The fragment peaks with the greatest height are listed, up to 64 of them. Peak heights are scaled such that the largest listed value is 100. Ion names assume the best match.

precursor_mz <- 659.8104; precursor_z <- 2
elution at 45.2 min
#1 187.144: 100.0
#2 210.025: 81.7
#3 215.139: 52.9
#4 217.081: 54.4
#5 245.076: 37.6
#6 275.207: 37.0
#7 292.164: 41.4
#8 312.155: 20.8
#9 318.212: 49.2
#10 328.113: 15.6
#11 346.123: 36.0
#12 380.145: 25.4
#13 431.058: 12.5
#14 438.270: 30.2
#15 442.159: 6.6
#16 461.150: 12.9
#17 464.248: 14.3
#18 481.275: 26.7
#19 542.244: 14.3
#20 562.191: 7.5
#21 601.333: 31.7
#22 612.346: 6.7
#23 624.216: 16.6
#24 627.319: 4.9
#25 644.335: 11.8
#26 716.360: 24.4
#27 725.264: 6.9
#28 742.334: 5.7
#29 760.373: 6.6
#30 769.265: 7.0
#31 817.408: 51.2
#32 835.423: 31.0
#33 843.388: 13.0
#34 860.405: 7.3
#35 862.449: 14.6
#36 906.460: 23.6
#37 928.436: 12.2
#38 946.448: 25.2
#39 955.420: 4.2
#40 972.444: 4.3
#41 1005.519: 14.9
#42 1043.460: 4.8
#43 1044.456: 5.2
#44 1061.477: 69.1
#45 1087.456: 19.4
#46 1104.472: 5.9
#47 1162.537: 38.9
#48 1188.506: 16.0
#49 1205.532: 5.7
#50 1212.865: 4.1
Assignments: none made
Interpretation: unknown
Precursor neutral mass: 1317.606 Da

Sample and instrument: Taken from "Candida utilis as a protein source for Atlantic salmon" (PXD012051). Organism of origin: Salmo salar. Experimental condition: material: blood plasma. Protease: trypsin. For these measurements the instrument was Q Exactive.